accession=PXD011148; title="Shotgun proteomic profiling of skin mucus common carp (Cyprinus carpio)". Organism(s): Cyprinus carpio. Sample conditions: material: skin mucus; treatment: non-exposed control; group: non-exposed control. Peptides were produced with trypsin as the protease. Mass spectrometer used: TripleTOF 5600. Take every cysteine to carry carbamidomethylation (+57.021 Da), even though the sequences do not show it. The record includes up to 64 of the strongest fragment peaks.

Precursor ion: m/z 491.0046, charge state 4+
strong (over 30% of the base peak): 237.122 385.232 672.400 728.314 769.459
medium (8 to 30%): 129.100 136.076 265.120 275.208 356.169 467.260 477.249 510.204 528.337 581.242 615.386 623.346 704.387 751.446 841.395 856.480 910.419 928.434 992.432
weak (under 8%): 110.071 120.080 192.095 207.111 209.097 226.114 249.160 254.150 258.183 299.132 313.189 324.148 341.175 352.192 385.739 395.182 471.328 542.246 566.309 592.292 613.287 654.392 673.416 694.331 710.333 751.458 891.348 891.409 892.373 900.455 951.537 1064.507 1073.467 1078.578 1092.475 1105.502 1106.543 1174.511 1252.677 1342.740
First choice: TYFAHWADLSPGSGPVKK - 90%
Mods: none | Precursor mass error: +2.5 ppm | Matched intensity: 58% | Bonds covered: 8 of 17 | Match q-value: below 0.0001 | Measured neutral mass: 1959.989 Da | Order not fixed by the main ion series: T1-Y2, F3-D8, S13-G14, P15-V16
Ions assigned: 110.071 H immonium, 120.080 F immonium, 136.076 Y immonium, 237.122 a2, 254.150 internal GPV, 258.183 y2-NH3, 265.120 b2, 275.208 y2, 324.148 internal HW, 356.169 internal FAH, 385.232 y8++, 395.182 internal AHW, 471.328 y4, 566.309 y16+++, 615.386 y6, 654.392 y7-H2O, 672.400 y7, 751.446 y8-H2O, 769.459 y8, 856.480 y9, 992.432 b8, 1105.502 b9, 1174.511 b10-H2O